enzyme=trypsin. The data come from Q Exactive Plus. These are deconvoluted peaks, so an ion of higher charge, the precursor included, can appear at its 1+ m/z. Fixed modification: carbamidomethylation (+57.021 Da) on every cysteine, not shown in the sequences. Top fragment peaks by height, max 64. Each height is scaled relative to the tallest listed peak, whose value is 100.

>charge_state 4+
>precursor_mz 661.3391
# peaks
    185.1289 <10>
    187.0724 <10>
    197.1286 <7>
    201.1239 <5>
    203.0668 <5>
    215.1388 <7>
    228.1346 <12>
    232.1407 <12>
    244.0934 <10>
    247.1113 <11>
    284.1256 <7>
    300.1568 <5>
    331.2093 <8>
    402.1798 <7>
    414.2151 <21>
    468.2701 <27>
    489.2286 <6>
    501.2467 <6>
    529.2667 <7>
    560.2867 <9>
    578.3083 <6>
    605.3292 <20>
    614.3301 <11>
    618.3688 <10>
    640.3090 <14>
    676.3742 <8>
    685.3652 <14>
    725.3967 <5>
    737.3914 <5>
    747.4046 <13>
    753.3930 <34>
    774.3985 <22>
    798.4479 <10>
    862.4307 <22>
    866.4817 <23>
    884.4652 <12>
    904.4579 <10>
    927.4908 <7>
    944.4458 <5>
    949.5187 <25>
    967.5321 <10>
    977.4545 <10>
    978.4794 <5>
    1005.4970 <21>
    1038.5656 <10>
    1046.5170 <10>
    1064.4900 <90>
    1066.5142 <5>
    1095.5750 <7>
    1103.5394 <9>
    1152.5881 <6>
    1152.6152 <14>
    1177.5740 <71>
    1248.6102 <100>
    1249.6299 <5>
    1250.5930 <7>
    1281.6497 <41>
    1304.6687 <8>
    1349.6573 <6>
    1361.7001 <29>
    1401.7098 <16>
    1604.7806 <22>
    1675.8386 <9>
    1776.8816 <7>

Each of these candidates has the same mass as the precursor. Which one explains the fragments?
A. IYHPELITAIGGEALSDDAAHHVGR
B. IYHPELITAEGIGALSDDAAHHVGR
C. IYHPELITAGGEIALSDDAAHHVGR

C; IYHPELITAGGEIALSDDAAHHVGR. Matching b and y ions: 21 for A, 21 for B and 25 for C.

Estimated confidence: 99%
Assigned peaks:
| m/z | ion |
|---|---|
| 232.1407 | y2 |
| 331.2093 | y3 |
| 468.2701 | y4 |
| 605.3292 | y5 |
| 676.3742 | y6 |
| 747.4046 | y7 |
| 862.4307 | y8 |
| 977.4545 | y9 |
| 489.2286 | y9(2+) |
| 1064.4900 | y10 |
| 1177.5740 | y11 |
| 1248.6102 | y12 |
| 1361.7001 | y13 |
| 1604.7806 | y16 |
| 1675.8386 | y17 |
| 1776.8816 | y18 |
| 414.2151 | b3 |
| 640.3090 | b5 |
| 753.3930 | b6 |
| 866.4817 | b7 |
| 967.5321 | b8 |
| 1038.5656 | b9 |
| 1095.5750 | b10 |
| 1152.6152 | b11 |
| 1281.6497 | b12 |
| 949.5187 | b8-18 |
| 725.3967 | a6 |
| 185.1289 | int. IA |
| 187.0724 | int. GE |
| 197.1286 | int. IT-18 |
| 201.1239 | int. LS |
| 203.0668 | int. SD |
| 215.1388 | int. IT |
| 244.0934 | int. GGE |
| 300.1568 | int. GEI |